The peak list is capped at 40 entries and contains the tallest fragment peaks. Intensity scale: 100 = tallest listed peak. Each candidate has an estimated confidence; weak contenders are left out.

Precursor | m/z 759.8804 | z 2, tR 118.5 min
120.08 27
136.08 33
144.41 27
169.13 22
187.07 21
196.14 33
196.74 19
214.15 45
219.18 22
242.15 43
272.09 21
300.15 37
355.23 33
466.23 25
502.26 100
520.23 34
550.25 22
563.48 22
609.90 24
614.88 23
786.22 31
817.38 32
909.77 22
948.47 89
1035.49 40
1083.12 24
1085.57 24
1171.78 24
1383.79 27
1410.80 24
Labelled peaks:
120.08	Imm-F
187.07	b2
300.15	b3
355.23	internal GIIA
502.26	y5
817.38	y7
1035.49	y9
Shortlist:
  EGIIAFAWEPNGSK 90%
Chemical formula: C70H103N17O21; Calculated mass: 1517.7514 Da; Intensity explained: 30%; From protein: Eukaryotic translation initiation factor 3 subunit B (EIF3B, A0A671UUP7); Location: 444-457; Protein's organism: Sparus aurata; Neutral mass: 1517.746 Da; Order not fixed by the main ion series: E1-G2, I4-A5, F6-A7, W8-E9, P10-K14

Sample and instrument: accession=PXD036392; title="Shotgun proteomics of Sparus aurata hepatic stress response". The sample derives from Sparus aurata. Recorded for this sample: material: liver; trial: overcrowding; time: 54 days. The proteins had been digested by trypsin. MS/MS acquired on Q Exactive.